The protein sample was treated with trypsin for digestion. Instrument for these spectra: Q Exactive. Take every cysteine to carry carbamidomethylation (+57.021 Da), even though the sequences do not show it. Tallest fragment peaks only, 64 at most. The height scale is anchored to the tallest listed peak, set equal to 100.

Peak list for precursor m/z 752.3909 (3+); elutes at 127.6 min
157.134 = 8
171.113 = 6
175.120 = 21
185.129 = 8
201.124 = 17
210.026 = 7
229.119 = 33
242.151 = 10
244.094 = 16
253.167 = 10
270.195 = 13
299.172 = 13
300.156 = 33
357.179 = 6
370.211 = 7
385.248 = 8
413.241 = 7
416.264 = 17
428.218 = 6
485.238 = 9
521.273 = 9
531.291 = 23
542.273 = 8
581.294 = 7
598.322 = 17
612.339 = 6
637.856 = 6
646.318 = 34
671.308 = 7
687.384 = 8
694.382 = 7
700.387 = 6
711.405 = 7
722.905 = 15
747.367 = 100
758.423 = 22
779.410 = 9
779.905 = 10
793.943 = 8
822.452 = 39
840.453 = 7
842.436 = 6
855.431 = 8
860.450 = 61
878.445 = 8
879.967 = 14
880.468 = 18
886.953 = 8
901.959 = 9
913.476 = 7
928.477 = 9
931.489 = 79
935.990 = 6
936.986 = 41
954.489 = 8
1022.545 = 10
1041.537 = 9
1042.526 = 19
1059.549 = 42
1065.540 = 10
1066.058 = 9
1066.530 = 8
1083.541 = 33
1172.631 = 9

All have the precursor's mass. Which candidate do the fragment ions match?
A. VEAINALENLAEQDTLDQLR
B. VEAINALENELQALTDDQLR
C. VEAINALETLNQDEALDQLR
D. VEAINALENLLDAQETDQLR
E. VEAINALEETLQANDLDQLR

B
Matched b and y ions stand at 11 for A, 17 for B, 9 for C, 10 for D and 9 for E.

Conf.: confident
Peak assignments: int. AI-CO = 157.134; y1 = 175.120; int. AI = 185.129; a2 = 201.124; b2 = 229.119; int. LQ = 242.151; int. EN = 244.094; y2-H2O = 270.195; int. AIN = 299.172; b3 = 300.156; int. LEN = 357.179; int. AINA = 370.211; a4 = 385.248; b4 = 413.241; y3 = 416.264; int. EAIN = 428.218; int. NELQ = 485.238; y9-H2O(2+) = 521.273; y4 = 531.291; b6-NH3 = 581.294; b6 = 598.322; y5 = 646.318; b7-NH3 = 694.382; b7 = 711.405; y6 = 747.367; b8 = 840.453; y7-H2O = 842.436; y7 = 860.450; y8-H2O = 913.476; y8 = 931.489; b9 = 954.489; y9-H2O = 1041.537; y9-NH3 = 1042.526; y9 = 1059.549; b10 = 1083.541; y10 = 1172.631